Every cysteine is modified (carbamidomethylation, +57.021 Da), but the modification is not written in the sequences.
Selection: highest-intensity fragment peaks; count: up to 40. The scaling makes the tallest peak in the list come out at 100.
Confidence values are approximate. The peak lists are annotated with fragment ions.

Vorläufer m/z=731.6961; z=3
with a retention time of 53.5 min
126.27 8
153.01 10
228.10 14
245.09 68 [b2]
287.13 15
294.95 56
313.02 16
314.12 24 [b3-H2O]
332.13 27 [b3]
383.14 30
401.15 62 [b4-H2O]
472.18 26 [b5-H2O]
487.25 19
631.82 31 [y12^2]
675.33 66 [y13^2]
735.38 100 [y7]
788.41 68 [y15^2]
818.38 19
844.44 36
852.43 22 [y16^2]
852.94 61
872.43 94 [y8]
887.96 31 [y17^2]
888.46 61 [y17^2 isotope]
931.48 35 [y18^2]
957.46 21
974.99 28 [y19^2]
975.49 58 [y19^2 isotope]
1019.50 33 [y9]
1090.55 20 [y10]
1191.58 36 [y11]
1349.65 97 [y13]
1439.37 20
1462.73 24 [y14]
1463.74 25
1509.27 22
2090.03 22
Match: (ac)-AMSSAQIISATAFHSSMALAR
ID confidence: confident
Calculated mass: 2192.0718 Da | Precursor error: -2.4 ppm | Bonds covered: 13 of 20 | From protein: Transcriptional enhancer factor TEF-3 (TEAD4, Q15561) | Protein positions: 132-152 | Measured neutral mass: 2192.066 Da | Residues whose order the peaks leave open: A1-M2, S15-R21

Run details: Sample organism: Homo sapiens. Fragmentation method: HCD.